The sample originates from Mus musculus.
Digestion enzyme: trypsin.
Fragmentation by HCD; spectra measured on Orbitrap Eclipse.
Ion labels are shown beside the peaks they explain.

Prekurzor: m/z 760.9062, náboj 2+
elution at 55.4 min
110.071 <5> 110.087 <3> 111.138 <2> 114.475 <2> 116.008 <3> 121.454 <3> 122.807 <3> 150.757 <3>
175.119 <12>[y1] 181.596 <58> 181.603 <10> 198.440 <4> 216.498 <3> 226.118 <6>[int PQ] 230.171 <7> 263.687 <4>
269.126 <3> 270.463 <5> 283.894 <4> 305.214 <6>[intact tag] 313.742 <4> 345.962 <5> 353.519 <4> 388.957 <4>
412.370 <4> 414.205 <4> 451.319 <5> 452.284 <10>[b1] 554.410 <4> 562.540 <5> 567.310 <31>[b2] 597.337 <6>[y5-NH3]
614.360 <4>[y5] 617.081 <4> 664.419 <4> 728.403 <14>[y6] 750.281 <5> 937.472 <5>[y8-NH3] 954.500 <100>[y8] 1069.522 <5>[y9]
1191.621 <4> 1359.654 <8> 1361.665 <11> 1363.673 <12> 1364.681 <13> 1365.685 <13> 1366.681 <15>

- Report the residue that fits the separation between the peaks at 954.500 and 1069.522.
  Here the gap is 115.022, a match for aspartate (D) with its residue mass of 115.027.

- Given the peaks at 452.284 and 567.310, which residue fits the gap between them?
  The observed gap, 115.026, agrees with the residue mass of aspartate (D), 115.027.

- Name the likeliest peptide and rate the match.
  (tmtpro)-FDPENPQTLR
Match probability: 99%

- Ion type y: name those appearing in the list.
  y1, y5, y6, y8 and y9.

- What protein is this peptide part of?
  RNA-binding protein with multiple splicing 2 (Rbpms2, Q8VC52), residues 87 to 96.

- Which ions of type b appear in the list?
  b1 and b2.

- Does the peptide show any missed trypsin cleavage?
  Count: 0.